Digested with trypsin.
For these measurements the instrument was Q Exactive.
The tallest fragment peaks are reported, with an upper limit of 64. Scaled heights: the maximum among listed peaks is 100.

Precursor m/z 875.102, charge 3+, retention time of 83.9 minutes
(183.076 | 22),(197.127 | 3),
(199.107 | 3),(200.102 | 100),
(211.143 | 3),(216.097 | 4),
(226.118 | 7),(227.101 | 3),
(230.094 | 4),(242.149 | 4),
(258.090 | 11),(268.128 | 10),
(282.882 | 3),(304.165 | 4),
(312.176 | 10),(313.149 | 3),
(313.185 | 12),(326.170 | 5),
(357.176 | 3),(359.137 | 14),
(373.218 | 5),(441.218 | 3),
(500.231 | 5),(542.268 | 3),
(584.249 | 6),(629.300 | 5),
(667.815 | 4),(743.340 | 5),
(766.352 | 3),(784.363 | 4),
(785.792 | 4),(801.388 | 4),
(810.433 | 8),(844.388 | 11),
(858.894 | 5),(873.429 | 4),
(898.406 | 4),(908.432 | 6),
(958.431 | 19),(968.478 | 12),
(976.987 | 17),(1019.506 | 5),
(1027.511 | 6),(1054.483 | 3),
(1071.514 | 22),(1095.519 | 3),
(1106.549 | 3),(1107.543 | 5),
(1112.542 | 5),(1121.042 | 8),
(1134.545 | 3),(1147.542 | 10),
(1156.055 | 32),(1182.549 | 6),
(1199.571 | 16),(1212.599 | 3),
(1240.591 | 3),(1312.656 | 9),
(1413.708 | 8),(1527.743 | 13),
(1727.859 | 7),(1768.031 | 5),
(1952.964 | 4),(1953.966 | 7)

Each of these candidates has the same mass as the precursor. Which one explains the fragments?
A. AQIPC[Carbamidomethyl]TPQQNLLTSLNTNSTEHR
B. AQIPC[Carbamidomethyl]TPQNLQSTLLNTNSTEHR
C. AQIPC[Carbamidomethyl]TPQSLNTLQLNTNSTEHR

Option C.

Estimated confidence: 99%
Fragment matches: b2-NH3 = 183.076, internal-TP = 199.107, b2 = 200.102, internal-IP = 211.143, internal-QS = 216.097, internal-PQ = 226.118, internal-PC[Carbamidomethyl]-CO = 230.094, internal-QI = 242.149, internal-PC[Carbamidomethyl] = 258.090, y2 = 312.176, internal-PQS = 313.149, b3 = 313.185, internal-PC[Carbamidomethyl]T = 359.137, y3 = 441.218, y4 = 542.268, internal-PC[Carbamidomethyl]TPQ = 584.249, y5 = 629.300, y6 = 743.340, y7 = 844.388, y8 = 958.431, y17-NH3++ = 968.478, y17++ = 976.987, y18++ = 1027.511, y9-NH3 = 1054.483, y9 = 1071.514, y20-NH3++ = 1147.542, y20++ = 1156.055, y10-NH3 = 1182.549, y10 = 1199.571, y21++ = 1212.599, y11 = 1312.656, y12 = 1413.708, y13 = 1527.743, y15 = 1727.859, y17 = 1952.964, y17 M+1 = 1953.966